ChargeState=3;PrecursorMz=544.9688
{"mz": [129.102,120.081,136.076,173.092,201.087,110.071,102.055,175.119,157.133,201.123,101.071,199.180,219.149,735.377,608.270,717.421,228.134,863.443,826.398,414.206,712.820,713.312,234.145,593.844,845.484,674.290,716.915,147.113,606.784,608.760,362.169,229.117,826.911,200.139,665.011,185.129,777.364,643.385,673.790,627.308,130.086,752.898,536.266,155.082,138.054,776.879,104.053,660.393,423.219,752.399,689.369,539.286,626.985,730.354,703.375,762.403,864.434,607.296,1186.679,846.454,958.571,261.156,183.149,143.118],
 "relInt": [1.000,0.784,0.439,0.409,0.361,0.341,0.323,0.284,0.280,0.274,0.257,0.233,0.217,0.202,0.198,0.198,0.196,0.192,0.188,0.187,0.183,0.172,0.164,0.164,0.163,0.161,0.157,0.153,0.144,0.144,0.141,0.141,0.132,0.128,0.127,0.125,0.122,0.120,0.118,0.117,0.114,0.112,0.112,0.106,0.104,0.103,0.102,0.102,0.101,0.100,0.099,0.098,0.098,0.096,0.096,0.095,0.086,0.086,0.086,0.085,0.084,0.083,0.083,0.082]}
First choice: AEFVDIINAATVKKN (confidence 99%)
Formula: C73H121N19O23 | Calculated mass: 1631.8883 Da | Error: -2.3 ppm | Backbone bonds with an ion: 6 of 14 | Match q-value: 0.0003 | Residues the ladder does not order: A1-E2, D5-I6, N8-K13, K14-N15
Marked peaks: 102.055 imm E, 120.081 imm F, 173.092 a2+, 201.087 b2+, 261.156 y2+, 362.169 int(FVD), 593.844 y11++, 643.385 y12++, 716.915 y13++, 717.421 y13++ iso1, 845.484 y8+, 958.571 y9+, 1186.679 y11+

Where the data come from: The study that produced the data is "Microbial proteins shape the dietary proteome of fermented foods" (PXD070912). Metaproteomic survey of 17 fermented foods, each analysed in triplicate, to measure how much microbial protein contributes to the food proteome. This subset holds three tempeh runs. Proteins were cut into peptides with trypsin. Fragmentation: HCD; instrument: Orbitrap Exploris 480.